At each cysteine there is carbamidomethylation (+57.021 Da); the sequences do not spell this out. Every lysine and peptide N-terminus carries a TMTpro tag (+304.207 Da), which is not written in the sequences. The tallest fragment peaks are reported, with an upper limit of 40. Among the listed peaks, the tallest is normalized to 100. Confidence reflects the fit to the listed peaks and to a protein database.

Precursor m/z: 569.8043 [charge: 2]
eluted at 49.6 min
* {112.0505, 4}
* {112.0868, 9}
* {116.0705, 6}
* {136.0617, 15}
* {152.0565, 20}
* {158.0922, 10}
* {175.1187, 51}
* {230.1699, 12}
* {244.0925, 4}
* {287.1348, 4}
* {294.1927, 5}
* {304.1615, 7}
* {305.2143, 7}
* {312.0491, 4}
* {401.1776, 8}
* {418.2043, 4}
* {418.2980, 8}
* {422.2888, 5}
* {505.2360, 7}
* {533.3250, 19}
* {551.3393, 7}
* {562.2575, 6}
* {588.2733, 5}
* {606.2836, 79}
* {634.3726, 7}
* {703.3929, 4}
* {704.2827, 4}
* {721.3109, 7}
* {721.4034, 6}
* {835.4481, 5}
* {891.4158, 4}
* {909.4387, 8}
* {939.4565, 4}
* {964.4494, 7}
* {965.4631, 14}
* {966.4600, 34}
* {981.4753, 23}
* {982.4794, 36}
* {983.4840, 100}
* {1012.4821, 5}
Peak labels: y1 175.1187; y2 304.1615; y3 418.2043; y4 505.2360; y5 606.2836; y6 721.3109; b1 418.2980; b2 533.3250; b3 634.3726; b4 721.4034; b5 835.4481; y1-NH3 158.0922; y2-NH3 287.1348; y3-NH3 401.1776; y5-H2O 588.2733; y6-NH3 704.2827; b4-H2O 703.3929; internal NE 244.0925; immonium R-NH3 112.0868; intact tag 305.2143
Leading candidate: LDTSNER
Estimated probability: 99%
Modifications: only the fixed ones
Calculated mass: 1137.5951 Da
Precursor error: -0.9 ppm
Intensity explained: 44%
Backbone bonds with an ion: 6 of 6
Order not shown by the fragments: none

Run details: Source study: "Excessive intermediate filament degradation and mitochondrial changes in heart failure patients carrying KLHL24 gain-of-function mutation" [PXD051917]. The sample analysed here came from Homo sapiens. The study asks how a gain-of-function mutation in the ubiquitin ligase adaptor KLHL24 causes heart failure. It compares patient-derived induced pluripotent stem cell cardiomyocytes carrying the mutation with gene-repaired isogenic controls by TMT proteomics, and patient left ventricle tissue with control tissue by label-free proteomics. Digestion was done with trypsin. Acquired on Orbitrap Exploris 480 with HCD.